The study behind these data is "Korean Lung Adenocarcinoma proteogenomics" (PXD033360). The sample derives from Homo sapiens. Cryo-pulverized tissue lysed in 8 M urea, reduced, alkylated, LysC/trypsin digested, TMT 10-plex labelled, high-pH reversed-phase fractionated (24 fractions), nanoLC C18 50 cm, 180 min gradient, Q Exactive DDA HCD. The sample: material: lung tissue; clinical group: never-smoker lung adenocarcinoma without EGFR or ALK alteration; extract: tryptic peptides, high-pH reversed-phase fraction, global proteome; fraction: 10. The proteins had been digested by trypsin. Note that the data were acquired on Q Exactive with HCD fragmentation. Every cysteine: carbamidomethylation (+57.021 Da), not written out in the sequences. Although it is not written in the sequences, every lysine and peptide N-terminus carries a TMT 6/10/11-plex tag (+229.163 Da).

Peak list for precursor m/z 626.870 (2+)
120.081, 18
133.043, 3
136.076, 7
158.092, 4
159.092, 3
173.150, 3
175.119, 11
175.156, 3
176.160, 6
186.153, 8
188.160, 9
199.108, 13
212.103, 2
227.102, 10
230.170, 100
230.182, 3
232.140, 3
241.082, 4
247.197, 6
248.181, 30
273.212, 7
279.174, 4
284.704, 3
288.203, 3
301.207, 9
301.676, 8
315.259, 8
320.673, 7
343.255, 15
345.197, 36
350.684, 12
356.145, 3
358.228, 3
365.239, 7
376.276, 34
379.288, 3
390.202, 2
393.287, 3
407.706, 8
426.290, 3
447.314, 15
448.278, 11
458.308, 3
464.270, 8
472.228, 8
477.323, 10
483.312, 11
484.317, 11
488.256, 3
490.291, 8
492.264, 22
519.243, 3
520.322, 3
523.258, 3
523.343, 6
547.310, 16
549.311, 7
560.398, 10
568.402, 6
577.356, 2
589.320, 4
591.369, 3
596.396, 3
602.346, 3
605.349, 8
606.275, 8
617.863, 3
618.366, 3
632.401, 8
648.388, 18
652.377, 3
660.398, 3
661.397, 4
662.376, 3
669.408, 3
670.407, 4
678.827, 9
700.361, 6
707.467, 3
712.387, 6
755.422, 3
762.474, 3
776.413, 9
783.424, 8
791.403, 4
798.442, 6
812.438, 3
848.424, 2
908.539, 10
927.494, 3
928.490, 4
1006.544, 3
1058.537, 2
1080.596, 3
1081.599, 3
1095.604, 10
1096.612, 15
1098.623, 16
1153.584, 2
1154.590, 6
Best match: DFLGNTK, probability 0.99
Calculated monoisotopic mass: 1251.7229 Da | Explained intensity: 36% | Backbone bonds with an ion: 6 of 6 | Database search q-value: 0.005 | From protein: Proton-coupled zinc antiporter SLC30A9, mitochondrial (SLC30A9, Q6PML9) | Order not shown by the fragments: none
Labelled peaks:
120.081  immonium F
230.170  whole tag
345.197  b1
376.276  y1
464.270  a2
477.323  y2
492.264  b2
577.356  a3
591.369  y3
605.349  b3
617.863  parent-H2O++
618.366  parent-H2O++ 13C
648.388  y4
662.376  b4
776.413  b5
908.539  y6